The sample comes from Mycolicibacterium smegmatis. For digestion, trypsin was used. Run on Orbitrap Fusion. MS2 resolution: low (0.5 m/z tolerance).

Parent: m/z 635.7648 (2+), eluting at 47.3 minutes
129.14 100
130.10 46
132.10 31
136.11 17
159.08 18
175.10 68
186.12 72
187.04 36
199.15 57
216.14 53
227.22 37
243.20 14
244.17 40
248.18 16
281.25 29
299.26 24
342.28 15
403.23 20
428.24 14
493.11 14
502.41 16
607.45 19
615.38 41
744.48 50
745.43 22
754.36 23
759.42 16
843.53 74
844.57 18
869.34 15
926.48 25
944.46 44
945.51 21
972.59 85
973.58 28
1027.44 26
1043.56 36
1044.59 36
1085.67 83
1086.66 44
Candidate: GWTGDFDDETK - fairly confident
Molecular formula: C55H75N13O22; Monoisotopic mass: 1269.5150 Da; Matched intensity: 23%; Bonds covered: 5 of 10; Order not fixed by the main ion series: G1-W2, F6-E9, T10-K11
Fragment matches:
129.14 100 y1-18
130.10 46 none
132.10 31 none
136.11 17 none
159.08 18 W immonium
175.10 68 none
186.12 72 none
187.04 36 none
199.15 57 none
216.14 53 a2
227.22 37 none
243.20 14 none
244.17 40 b2
248.18 16 y2
281.25 29 none
299.26 24 none
342.28 15 none
403.23 20 none
428.24 14 none
493.11 14 none
502.41 16 none
607.45 19 y5 or y10^2+
615.38 41 none
744.48 50 none
745.43 22 none
754.36 23 y6
759.42 16 none
843.53 74 none
844.57 18 none
869.34 15 y7
926.48 25 y8
944.46 44 none
945.51 21 none
972.59 85 none
973.58 28 none
1027.44 26 y9
1043.56 36 none
1044.59 36 none
1085.67 83 none
1086.66 44 none